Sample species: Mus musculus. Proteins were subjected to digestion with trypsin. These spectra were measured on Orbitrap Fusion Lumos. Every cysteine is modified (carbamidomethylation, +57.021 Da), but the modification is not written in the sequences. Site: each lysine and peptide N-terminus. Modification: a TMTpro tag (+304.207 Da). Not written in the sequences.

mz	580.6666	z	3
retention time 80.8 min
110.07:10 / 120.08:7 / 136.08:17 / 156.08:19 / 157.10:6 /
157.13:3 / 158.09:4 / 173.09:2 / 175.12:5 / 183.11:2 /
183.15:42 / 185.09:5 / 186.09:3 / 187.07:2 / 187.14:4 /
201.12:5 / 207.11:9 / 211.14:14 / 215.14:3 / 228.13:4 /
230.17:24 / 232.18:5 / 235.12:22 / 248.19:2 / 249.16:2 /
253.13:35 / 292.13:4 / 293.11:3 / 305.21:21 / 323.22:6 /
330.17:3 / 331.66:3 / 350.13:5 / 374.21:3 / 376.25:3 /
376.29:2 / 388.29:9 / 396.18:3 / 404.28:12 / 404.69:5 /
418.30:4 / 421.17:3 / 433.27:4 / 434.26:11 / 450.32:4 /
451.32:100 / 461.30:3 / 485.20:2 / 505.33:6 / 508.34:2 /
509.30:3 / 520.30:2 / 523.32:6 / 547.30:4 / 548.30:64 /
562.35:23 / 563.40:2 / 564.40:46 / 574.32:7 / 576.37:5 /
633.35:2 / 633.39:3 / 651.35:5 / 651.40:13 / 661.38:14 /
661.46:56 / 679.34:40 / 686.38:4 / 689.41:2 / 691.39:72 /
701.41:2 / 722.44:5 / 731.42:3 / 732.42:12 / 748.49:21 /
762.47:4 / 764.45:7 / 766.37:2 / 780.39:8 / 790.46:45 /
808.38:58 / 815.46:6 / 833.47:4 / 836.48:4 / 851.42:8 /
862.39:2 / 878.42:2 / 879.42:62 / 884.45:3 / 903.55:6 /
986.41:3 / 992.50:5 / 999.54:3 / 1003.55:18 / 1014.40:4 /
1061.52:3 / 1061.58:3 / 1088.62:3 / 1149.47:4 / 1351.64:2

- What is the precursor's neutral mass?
  Using (m/z − 1.00728) × 3, the mass is 1738.978 Da.

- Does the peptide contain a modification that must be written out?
  Negative.

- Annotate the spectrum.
  * 451.32 = y1 +K
* 564.40 = y2 +L
* 661.46 = y3 +P
* 748.49 = y4 +S
* 434.26 = b1 +E
* 548.30 = b2 +N
* 679.34 = b3 +M
* 808.38 = b4 +E
* 879.42 = b5 +A
* 992.50 = b6 +I
* 862.39 = b5-17
* 1061.52 = b7-18
* 520.30 = a2
* 651.35 = a3
* 780.39 = a4
* 851.42 = a5
* 157.10 = internal SP-28
* 183.11 = internal IS-18
* 183.15 = internal PL-28
* 185.09 = internal SP
* 201.12 = internal IS
* 211.14 = internal PL
* 305.21 = cleaved tag

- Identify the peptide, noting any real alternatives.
  1. ENMEAISPLK [high]
Probably mixed in: VTADVINAAEK/3 at m/z 580.34, with b2 505.33, b3 576.37, y3 651.40, b4 691.39, y4 722.44, b5 790.46, y5 836.48, b6 903.55, b8 1088.62